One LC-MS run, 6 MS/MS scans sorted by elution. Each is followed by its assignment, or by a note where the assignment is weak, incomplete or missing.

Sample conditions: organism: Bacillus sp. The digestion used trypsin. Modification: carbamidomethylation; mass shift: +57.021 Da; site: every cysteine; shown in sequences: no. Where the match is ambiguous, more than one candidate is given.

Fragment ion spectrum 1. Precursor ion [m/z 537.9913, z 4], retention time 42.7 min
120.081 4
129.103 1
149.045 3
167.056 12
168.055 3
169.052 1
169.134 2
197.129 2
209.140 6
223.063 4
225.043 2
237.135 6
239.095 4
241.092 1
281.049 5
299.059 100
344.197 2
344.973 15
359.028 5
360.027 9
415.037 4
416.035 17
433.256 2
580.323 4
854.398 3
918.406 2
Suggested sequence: CSFTHHHHHFICLACGK 60%
Annotation:
120.081 4 imm F
129.103 1 y1-H2O
149.045 3 n/a
167.056 12 n/a
168.055 3 n/a
169.052 1 n/a
169.134 2 n/a
197.129 2 n/a
209.140 6 n/a
223.063 4 n/a
225.043 2 n/a
237.135 6 n/a
239.095 4 n/a
241.092 1 n/a
281.049 5 n/a
299.059 100 n/a
344.197 2 n/a
344.973 15 n/a
359.028 5 n/a
360.027 9 n/a
415.037 4 n/a
416.035 17 n/a
433.256 2 n/a
580.323 4 n/a
854.398 3 n/a
918.406 2 n/a

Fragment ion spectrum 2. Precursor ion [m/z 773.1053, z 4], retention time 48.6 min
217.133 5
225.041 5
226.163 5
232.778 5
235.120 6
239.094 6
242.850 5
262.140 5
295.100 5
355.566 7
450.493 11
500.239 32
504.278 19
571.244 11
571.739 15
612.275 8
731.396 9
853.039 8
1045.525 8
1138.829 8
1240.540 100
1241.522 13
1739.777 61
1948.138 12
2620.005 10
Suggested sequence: KGAEHDNHHDVPVSTDPFSQEVYHGISS 60%
Annotation:
217.133 5 n/a
225.041 5 n/a
226.163 5 n/a
232.778 5 n/a
235.120 6 n/a
239.094 6 n/a
242.850 5 n/a
262.140 5 b5²⁺
295.100 5 n/a
355.566 7 n/a
450.493 11 n/a
500.239 32 y5
504.278 19 n/a
571.244 11 b10²⁺
571.739 15 n/a
612.275 8 b11-NH3²⁺
731.396 9 n/a
853.039 8 n/a
1045.525 8 n/a
1138.829 8 n/a
1240.540 100 b11
1241.522 13 n/a
1739.777 61 b16
1948.138 12 n/a
2620.005 10 n/a

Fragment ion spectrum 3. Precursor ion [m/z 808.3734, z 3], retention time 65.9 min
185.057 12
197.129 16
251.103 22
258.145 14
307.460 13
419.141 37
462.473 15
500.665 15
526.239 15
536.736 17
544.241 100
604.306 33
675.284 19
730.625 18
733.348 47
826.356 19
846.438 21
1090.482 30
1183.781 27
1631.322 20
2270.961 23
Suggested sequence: DSDTKPPFSDMLNEIESNQQK 90%
Explained intensity: 62% | Backbone bonds with an ion: 5 of 20
Annotation:
185.057 12 b2-H2O
197.129 16 n/a
251.103 22 n/a
258.145 14 y2-NH3
307.460 13 n/a
419.141 37 b4
462.473 15 n/a
500.665 15 n/a
526.239 15 n/a
536.736 17 b10-H2O²⁺
544.241 100 PPFSD internal
604.306 33 y5
675.284 19 PPFSDM internal
730.625 18 n/a
733.348 47 y6
826.356 19 n/a
846.438 21 y7
1090.482 30 b10
1183.781 27 n/a
1631.322 20 n/a
2270.961 23 n/a

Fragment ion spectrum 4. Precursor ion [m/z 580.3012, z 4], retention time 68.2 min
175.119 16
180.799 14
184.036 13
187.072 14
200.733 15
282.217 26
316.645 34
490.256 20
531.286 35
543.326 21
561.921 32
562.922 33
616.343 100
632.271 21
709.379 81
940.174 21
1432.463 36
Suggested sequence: DLHEHAVVADAVAAALRPFCR 90%
Explained intensity: 57% | Backbone bonds with an ion: 5 of 20
Annotation:
175.119 16 y1
180.799 14 n/a
184.036 13 n/a
187.072 14 AD internal
200.733 15 n/a
282.217 26 n/a
316.645 34 b5²⁺
490.256 20 n/a
531.286 35 y9²⁺
543.326 21 n/a
561.921 32 n/a
562.922 33 n/a
616.343 100 y11²⁺
632.271 21 b5
709.379 81 y13²⁺
940.174 21 n/a
1432.463 36 n/a

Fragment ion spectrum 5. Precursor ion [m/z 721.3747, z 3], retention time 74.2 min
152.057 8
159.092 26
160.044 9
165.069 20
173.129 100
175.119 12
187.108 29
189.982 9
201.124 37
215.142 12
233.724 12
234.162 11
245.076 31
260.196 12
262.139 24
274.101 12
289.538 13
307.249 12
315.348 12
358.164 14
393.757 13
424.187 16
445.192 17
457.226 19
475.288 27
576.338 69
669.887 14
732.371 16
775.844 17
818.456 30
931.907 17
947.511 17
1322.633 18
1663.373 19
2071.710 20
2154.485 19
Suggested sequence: SIDEIVASSVDVEEITTNLK 90%
Explained intensity: 53% | Backbone bonds with an ion: 7 of 19
Annotation:
152.057 8 n/a
159.092 26 n/a
160.044 9 n/a
165.069 20 n/a
173.129 100 a2
175.119 12 n/a
187.108 29 SV internal
189.982 9 n/a
201.124 37 b2
215.142 12 n/a
233.724 12 n/a
234.162 11 n/a
245.076 31 DE internal
260.196 12 y2
262.139 24 n/a
274.101 12 n/a
289.538 13 n/a
307.249 12 n/a
315.348 12 n/a
358.164 14 IDE internal
393.757 13 n/a
424.187 16 n/a
445.192 17 b4
457.226 19 DEIV internal
475.288 27 y4
576.338 69 y5
669.887 14 n/a
732.371 16 n/a
775.844 17 n/a
818.456 30 y7
931.907 17 n/a
947.511 17 y8
1322.633 18 n/a
1663.373 19 n/a
2071.710 20 n/a
2154.485 19 n/a

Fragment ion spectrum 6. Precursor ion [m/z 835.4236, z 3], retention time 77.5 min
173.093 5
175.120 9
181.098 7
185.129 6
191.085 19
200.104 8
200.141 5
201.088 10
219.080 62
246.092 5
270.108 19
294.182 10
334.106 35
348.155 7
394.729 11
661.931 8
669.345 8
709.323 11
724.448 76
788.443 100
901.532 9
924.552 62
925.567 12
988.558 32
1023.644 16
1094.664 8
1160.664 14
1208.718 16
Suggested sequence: M[Oxidation]ADPTIVEEVMNAVSIPVM[Oxidation]AKAR 90%
Explained intensity: 70% | Backbone bonds with an ion: 6 of 22
Annotation:
173.093 5 n/a
175.120 9 y1
181.098 7 n/a
185.129 6 n/a
191.085 19 a2
200.104 8 n/a
200.141 5 AK internal
201.088 10 n/a
219.080 62 b2
246.092 5 MN internal
270.108 19 b3-CH4SO
294.182 10 n/a
334.106 35 b3
348.155 7 n/a
394.729 11 y7²⁺
661.931 8 n/a
669.345 8 PTIVEE internal
709.323 11 n/a
724.448 76 y7-CH4SO
788.443 100 y7
901.532 9 y8
924.552 62 n/a
925.567 12 n/a
988.558 32 y9
1023.644 16 n/a
1094.664 8 y11-CH4SO
1160.664 14 n/a
1208.718 16 y12-CH4SO